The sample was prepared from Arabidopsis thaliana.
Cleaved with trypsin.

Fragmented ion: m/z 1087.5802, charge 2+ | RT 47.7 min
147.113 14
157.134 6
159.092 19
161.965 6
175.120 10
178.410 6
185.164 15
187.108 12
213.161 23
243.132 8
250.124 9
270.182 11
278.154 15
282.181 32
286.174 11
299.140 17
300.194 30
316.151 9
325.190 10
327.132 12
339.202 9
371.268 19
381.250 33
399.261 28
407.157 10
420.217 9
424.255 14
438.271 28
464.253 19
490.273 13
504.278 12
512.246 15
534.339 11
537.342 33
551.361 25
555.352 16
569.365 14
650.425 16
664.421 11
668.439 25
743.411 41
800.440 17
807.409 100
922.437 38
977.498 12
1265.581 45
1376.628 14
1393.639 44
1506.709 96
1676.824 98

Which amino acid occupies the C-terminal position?
It is lysine (K).

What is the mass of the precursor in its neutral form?
First m/z − 1.00728, then × 2: 2173.146 Da.

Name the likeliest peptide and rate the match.
VLSVVGILQDEVDPM(ox)VSVMK
P(correct): 0.99

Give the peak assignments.
- y1, 147.113
- y2, 278.154
- y4, 464.253
- y7, 807.409
- y8, 922.437
- y11, 1265.581
- y12, 1393.639
- y13, 1506.709
- y15, 1676.824
- b2, 213.161
- b3, 300.194
- b4, 399.261
- b6, 555.352
- b7, 668.439
- y7-CH4SO, 743.411
- y12-NH3, 1376.628
- b3-H2O, 282.181
- b4-H2O, 381.250
- b6-H2O, 537.342
- b7-H2O, 650.425
- a2, 185.164
- a4, 371.268
- SV internal, 187.108
- VGI internal, 270.182
- SVV internal, 286.174

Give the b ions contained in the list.
b2, b3, b4, b6 and b7.

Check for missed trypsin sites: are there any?
Count: 0.